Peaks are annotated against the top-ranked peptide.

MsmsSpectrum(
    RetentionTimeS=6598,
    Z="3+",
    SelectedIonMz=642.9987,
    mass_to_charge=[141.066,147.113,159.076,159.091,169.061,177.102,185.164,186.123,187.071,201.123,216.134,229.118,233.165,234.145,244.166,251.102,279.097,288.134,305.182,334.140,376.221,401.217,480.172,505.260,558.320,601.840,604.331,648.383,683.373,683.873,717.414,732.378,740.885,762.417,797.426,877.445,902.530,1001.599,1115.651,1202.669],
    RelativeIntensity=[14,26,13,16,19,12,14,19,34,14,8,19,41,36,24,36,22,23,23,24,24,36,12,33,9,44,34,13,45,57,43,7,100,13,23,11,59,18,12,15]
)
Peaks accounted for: {"y1 +K": 147.113, "y2 +S": 234.145, "y3 +A": 305.182, "y4 +A": 376.221, "y5 +E": 505.260, "y6 +V": 604.331, "y7 +L": 717.414, "y8 +K(cam)": 902.530, "y9 +V": 1001.599, "y10 +N": 1115.651, "y10 2+": 558.320, "y11 +S": 1202.669, "y11 2+": 601.840, "y12 2+ +Y": 683.373, "y13 2+ +D": 740.885, "y14 2+ +I": 797.426, "b2 +EG": 187.071, "b3 +F": 334.140, "y2-H2O": 216.134, "y13-NH3 2+": 732.378, "b2-H2O": 169.061, "a2": 159.076, "int. ID-CO": 201.123, "int. ID": 229.118, "int. YS": 251.102, "int. DY": 279.097, "int. DYSN": 480.172, "y12 2+ M+1": 683.873}
Candidate peptides: {"EGFIDYSNVK(cam)LVEAASK": "90%"}
Mass error: +0.4 ppm; Intensity explained: 77%; Bonds covered: 15 of 16; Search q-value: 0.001; Protein match: Large ribosomal subunit protein uL24 (rplX, Q6MPB7); Protein positions: 56-72; Protein's organism: Bdellovibrio bacteriovorus; Observed mass: 1925.974 Da

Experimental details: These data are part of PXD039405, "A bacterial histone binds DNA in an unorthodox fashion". The sample: organism: Bdellovibrio bacteriovorus; material: cells; extract: whole cell extract; method: Q Exactive, HCD, 120 min gradient. The digestion used trypsin. The fragments were produced by HCD.